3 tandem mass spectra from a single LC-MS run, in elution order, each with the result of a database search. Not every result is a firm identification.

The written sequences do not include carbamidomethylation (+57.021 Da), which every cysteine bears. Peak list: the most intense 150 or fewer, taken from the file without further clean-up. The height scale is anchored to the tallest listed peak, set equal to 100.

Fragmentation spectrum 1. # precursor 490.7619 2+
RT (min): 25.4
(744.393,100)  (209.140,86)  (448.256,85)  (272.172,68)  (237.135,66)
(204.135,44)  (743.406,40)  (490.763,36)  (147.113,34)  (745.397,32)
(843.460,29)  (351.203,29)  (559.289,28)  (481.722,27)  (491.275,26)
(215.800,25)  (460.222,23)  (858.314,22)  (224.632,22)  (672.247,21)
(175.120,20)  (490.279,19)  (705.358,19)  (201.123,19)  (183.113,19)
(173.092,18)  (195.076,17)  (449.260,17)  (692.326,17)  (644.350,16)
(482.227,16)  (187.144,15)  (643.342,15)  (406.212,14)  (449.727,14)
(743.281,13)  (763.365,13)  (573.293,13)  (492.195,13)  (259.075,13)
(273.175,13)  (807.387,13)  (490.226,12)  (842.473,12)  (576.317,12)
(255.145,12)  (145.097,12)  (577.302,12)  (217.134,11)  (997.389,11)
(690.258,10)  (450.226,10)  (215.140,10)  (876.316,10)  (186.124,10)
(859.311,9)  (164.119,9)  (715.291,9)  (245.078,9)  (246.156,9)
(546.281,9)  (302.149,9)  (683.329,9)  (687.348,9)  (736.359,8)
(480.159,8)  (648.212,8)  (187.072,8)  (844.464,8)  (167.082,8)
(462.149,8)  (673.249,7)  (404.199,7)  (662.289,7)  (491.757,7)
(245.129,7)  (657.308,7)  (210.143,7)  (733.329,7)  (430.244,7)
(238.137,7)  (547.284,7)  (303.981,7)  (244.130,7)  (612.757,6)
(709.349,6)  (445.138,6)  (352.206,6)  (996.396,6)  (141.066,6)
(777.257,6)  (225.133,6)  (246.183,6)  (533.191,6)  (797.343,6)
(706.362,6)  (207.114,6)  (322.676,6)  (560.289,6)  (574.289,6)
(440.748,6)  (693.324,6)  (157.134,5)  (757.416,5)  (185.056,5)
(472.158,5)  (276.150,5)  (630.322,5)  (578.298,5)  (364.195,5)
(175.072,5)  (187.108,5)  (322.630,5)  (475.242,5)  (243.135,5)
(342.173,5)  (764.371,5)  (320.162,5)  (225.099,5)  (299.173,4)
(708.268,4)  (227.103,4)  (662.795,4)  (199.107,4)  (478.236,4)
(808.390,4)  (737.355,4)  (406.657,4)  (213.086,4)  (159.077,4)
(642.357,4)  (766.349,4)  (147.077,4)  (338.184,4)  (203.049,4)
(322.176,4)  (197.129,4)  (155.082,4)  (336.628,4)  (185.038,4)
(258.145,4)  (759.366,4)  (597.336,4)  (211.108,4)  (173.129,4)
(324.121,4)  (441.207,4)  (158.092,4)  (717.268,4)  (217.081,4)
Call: HVTLEQ(deam)PR (high, 95%)
Explained intensity: 29%; Order not shown by the fragments: L4-Q6
Assigned peaks: 175.120 (y(1) +R); 272.172 (y(2) +P); 643.342 (y(5) +LEQ(deam)); 322.176 (y(5)++); 744.393 (y(6) +T); 843.460 (y(7) +V); 237.135 (b(2) +HV); 338.184 (b(3) +T); 709.349 (b(6) +LEQ(deam)); 158.092 (y(1)-NH3); 255.145 (y(2)-NH3); 217.134 (b(4)-H2O++); 692.326 (b(6)-NH3); 209.140 (a(2)); 490.763 (prec++); 210.143 (a(2) isotope); 238.137 (b(2) isotope); 273.175 (y(2) isotope); 693.324 (b(6)-NH3 isotope); 745.397 (y(6) isotope); 844.464 (y(7) isotope)

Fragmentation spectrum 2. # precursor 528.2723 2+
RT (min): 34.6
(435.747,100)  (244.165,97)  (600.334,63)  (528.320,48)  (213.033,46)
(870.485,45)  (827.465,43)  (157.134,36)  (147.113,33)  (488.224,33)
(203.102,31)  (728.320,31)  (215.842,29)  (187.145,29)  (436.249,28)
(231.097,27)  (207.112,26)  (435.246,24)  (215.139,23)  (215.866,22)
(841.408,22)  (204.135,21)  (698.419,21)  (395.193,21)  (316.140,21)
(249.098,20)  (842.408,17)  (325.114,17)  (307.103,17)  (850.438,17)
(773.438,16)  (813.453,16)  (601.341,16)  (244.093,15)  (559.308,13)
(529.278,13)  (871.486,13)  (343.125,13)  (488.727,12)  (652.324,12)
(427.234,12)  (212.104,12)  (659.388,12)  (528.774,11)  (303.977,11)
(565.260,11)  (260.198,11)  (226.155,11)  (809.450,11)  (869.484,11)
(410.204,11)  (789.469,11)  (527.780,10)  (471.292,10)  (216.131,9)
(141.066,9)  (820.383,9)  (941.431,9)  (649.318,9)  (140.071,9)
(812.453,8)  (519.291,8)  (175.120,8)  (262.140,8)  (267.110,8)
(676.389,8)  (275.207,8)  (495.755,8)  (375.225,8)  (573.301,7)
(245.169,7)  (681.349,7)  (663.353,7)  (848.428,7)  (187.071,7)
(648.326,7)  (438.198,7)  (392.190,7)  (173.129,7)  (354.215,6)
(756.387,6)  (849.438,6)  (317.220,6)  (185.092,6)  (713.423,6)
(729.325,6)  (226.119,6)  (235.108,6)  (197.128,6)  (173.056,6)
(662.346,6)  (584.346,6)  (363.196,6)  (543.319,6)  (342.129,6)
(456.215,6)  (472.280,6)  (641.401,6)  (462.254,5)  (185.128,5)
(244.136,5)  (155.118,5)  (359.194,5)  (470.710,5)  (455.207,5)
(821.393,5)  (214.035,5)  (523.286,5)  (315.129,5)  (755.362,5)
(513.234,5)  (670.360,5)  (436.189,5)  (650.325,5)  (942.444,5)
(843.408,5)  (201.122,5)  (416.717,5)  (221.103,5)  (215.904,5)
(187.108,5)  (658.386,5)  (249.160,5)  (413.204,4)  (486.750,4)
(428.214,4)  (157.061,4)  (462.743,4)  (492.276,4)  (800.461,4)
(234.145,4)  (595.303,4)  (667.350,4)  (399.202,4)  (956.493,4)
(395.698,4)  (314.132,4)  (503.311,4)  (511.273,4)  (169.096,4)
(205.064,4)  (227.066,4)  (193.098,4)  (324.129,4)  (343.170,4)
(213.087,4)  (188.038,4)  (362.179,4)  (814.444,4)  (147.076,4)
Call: EGS(-h2o)SIGAIDPK (low, 40%); else EGSS(-h2o)IGAIDPK (low, 40%); else something unlisted (very low, 20%)
Localization is not certain.
Protein's organism: Bos taurus
Assigned peaks (first sequence): 147.113 (y(1) +K); 244.165 (y(2) +P); 359.194 (y(3) +D); 472.280 (y(4) +I); 543.319 (y(5) +A); 600.334 (y(6) +G); 713.423 (y(7) +I); 800.461 (y(8) +S); 869.484 (y(9) +S(-h2o)); 435.246 (y(9)++); 187.071 (b(2) +EG); 343.125 (b(4) +S(-h2o)S); 456.215 (b(5) +I); 513.234 (b(6) +G); 226.155 (y(2)-H2O); 325.114 (b(4)-H2O); 438.198 (b(5)-H2O); 315.129 (a(4)); 428.214 (a(5)); 245.169 (y(2) isotope); 601.341 (y(6) isotope)

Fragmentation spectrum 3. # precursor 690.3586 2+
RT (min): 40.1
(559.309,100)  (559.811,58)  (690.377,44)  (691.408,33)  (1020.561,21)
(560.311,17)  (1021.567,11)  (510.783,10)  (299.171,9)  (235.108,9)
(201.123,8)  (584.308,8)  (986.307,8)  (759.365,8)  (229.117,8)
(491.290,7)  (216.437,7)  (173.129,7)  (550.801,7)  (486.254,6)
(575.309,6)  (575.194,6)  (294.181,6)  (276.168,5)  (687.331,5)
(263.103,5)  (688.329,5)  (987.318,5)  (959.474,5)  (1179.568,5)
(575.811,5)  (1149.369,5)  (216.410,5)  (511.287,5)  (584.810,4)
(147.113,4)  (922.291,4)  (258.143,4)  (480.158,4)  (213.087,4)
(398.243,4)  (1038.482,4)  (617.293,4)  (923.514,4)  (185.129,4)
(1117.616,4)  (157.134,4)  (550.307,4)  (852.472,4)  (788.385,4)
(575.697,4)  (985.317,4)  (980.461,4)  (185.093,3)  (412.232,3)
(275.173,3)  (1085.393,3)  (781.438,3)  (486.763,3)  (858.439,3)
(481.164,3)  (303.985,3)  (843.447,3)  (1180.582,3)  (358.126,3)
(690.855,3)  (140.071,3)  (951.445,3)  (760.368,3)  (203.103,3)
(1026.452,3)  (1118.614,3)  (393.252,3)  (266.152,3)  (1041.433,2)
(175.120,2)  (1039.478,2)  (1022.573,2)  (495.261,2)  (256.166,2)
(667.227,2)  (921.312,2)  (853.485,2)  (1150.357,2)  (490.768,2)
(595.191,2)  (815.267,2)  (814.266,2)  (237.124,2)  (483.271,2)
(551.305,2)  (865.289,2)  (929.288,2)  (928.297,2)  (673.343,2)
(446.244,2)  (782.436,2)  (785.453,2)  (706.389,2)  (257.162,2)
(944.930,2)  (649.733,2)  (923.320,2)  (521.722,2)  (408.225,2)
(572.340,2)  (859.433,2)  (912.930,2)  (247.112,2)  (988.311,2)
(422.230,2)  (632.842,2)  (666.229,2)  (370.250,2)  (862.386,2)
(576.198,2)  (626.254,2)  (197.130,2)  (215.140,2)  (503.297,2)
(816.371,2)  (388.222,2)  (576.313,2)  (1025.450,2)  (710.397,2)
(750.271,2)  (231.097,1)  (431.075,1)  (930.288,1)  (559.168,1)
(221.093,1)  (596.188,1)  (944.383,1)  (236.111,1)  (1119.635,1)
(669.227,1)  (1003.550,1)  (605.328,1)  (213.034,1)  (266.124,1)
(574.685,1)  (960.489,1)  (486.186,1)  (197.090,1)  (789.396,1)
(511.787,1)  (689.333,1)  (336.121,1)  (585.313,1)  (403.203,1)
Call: DFPPAAAQVAHQK (very high, 99%)
Explained intensity: 42%; Protein's organism: Bos taurus; Order not shown by the fragments: Q8-V9
Assigned peaks: 147.113 (y(1) +K); 275.173 (y(2) +Q); 412.232 (y(3) +H); 483.271 (y(4) +A); 710.397 (y(6) +QV); 781.438 (y(7) +A); 852.472 (y(8) +A); 923.514 (y(9) +A); 1020.561 (y(10) +P); 510.783 (y(10)++); 1117.616 (y(11) +P); 559.309 (y(11)++); 632.842 (y(12)++ +F); 263.103 (b(2) +DF); 257.162 (y(2)-H2O); 258.143 (y(2)-NH3); 550.801 (y(11)-NH3++); 235.108 (a(2)); 266.124 (HQ internal); 266.152 (PPA internal); 299.171 (AQV internal); 408.225 (PPAAA internal); 236.111 (a(2) isotope); 511.287 (y(10)++ isotope); 511.787 (y(10)++ 2nd isotope); 551.305 (y(11)-NH3++ isotope); 559.811 (y(11)++ isotope); 560.311 (y(11)++ 2nd isotope); 782.436 (y(7) isotope); 1021.567 (y(10) isotope); 1022.573 (y(10) 2nd isotope); 1118.614 (y(11) isotope)

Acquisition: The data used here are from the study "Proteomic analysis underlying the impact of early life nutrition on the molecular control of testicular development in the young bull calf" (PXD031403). The sample originates from Bos taurus. Sample conditions: material: testes parenchyma. Enzyme: trypsin. Instrument: Q Exactive; fragmentation: HCD.